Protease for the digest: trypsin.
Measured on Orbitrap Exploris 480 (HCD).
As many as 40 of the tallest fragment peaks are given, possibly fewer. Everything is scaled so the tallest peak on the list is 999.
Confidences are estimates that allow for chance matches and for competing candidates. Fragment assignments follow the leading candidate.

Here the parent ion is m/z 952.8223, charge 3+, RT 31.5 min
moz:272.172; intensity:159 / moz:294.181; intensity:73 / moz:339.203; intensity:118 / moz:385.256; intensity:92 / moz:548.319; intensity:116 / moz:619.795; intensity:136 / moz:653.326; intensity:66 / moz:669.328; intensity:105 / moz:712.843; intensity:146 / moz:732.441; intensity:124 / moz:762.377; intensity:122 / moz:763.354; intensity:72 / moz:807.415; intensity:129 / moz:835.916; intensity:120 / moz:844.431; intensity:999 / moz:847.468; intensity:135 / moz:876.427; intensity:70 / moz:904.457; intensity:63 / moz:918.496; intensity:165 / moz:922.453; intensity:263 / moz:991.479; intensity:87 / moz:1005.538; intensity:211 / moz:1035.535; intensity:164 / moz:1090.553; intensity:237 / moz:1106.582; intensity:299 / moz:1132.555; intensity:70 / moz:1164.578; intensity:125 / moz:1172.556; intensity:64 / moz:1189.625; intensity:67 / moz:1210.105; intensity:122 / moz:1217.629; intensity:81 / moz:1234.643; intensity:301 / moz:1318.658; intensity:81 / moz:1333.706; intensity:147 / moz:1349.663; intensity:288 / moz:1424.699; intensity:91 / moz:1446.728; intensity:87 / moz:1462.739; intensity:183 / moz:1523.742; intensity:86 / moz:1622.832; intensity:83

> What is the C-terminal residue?
R, arginine.

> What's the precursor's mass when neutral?
2855.445 Da [(m/z − 1.00728) × 3].

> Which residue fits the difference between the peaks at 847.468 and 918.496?
The difference is 71.028, which corresponds to alanine (A), residue mass 71.037.

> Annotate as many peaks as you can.
1234.643 [y11]; 1106.582 [y10]; 1090.553 [b10]; 1005.538 [y9]; 918.496 [y8]; 272.172 [y2]; 1333.706 [y12]; 712.843 [b13 2+]; 847.468 [y7]; 732.441 [y6]; 762.377 [b14 2+]; 548.319 [y4]; 385.256 [y3]; 991.479 [b9]; 1523.742 [b14]; 1622.832 [b15]; 1217.629 [y11-NH3]

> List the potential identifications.
  VSPEDVQHVVYGNVVQTSADAIYLPR (confident, 99%)
Apparently also in the isolation window: AFPQINAEIDGEDVIFK, charge 2, m/z 953.48; its peaks: 294.181 [y2]; 922.453 [y8]; 1035.535 [y9]; 1164.578 [y10]; 1349.663 [y12]; 1462.739 [y13]